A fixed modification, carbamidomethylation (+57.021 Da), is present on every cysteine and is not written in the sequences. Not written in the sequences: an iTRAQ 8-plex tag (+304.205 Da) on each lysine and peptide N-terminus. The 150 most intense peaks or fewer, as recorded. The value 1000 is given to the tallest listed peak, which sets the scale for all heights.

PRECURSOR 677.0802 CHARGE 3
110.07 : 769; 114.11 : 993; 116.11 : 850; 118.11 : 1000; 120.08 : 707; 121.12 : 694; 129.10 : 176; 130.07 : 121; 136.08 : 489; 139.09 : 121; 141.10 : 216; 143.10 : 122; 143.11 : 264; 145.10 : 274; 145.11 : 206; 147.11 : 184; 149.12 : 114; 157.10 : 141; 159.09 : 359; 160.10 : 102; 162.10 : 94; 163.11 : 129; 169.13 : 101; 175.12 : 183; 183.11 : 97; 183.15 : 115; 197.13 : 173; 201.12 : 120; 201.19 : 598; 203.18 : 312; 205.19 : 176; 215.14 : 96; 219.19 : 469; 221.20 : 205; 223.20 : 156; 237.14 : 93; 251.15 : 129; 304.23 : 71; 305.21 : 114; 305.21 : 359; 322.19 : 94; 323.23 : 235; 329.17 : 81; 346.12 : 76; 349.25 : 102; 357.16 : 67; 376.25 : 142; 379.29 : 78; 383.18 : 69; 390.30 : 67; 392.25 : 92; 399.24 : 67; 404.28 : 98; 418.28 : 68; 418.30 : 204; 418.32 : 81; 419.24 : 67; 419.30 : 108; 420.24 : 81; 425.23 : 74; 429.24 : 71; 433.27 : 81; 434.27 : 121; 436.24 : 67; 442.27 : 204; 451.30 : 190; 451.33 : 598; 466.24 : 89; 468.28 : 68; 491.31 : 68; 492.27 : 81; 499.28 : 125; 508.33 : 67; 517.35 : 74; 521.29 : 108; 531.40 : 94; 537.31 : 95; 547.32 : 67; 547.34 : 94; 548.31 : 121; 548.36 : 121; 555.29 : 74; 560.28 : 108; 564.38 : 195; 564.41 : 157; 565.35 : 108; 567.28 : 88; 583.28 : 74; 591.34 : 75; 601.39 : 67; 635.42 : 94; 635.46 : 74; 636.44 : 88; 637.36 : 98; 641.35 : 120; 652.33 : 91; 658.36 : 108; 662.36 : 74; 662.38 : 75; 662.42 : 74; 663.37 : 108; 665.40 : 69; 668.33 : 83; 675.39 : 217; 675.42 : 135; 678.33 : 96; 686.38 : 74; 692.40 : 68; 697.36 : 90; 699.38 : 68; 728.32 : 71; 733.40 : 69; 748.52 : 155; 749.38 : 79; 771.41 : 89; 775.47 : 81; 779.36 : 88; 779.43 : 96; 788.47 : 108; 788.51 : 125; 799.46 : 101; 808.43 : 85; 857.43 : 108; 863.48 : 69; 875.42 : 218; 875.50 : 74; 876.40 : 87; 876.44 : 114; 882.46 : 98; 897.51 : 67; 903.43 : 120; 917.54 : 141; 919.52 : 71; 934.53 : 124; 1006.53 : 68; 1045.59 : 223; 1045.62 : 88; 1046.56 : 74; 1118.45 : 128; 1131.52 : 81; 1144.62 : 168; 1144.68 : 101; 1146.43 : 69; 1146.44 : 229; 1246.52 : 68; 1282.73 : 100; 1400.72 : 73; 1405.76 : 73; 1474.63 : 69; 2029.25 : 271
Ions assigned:
- 451.33: y1 +K
- 564.41: y2 +L
- 748.52: y4 +LA
- 418.30: b1 +L
- 547.34: b2 +E
- 675.39: b4 +AG
- 788.47: b5 +L
- 917.54: b6 +E
- 1045.59: b7 +Q
- 641.35: b9²⁺ +VH
- 390.30: a1
- 110.07: imm H
- 305.21: cleaved tag
- 114.11: reporter
- 116.11: reporter
- 118.11: reporter
- 419.30: b1 M+1
Proposed sequence: LEAGLEQVHLALK (almost certain)
Mods: only the fixed ones
Elemental formula: C78[13C]14H157N23[15N]2O25
Calculated mass: 2028.2193 Da
Error: -0.3 ppm
Share of listed intensity explained: 25%
Bond coverage: 9 of 12
Protein's organism: Felis catus
Neutral mass: 2028.219 Da
Residues the ladder does not order: A3-G4, V8-H9, L10-A11

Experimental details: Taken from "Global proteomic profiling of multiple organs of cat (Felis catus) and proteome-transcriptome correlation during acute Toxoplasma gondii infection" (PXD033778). Sampled organism(s): Felis catus. Proteins were subjected to digestion with trypsin. MS instrument: TripleTOF 5600.